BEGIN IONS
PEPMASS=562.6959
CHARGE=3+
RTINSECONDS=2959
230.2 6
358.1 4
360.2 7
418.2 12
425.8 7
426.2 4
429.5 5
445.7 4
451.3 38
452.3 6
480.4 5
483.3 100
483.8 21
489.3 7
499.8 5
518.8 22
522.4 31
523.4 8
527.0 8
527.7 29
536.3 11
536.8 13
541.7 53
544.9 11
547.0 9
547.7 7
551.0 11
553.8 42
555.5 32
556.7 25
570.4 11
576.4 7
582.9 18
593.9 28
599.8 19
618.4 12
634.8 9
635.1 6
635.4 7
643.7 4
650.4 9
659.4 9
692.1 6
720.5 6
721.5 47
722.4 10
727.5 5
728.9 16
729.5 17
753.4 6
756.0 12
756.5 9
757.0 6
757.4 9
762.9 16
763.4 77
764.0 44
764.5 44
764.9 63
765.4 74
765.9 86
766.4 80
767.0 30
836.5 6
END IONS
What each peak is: 451.3 -> y1 | 522.4 -> y2 | 650.4 -> y3 | 721.5 -> y4 | 836.5 -> y5 | 634.8 -> y6++ | 418.2 -> b1 | 425.8 -> b2++ | 483.3 -> b3++ | 518.8 -> b4++ | 582.9 -> b5++ | 618.4 -> b6++ | 452.3 -> y1 isotope | 523.4 -> y2 isotope | 722.4 -> y4 isotope
Sequence: [TMTpro]-IK[TMTpro]DAQAK[TMTpro]
Probability: 80%
Other contenders: [TMTpro]-LK[TMTpro]DAQAK[TMTpro] (prob. 20%)
Precursor neutral mass: 1685.066 Da

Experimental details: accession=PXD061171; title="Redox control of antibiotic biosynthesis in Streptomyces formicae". The biological source of the sample is Streptomyces formicae. Experimental condition: material: whole-cell biomass; medium: SFM agar; time: 5 days growth. The digesting enzyme was trypsin. MS/MS on Orbitrap Eclipse, fragmentation by CID. Low-resolution MS/MS; allow 0.5 m/z on fragment masses.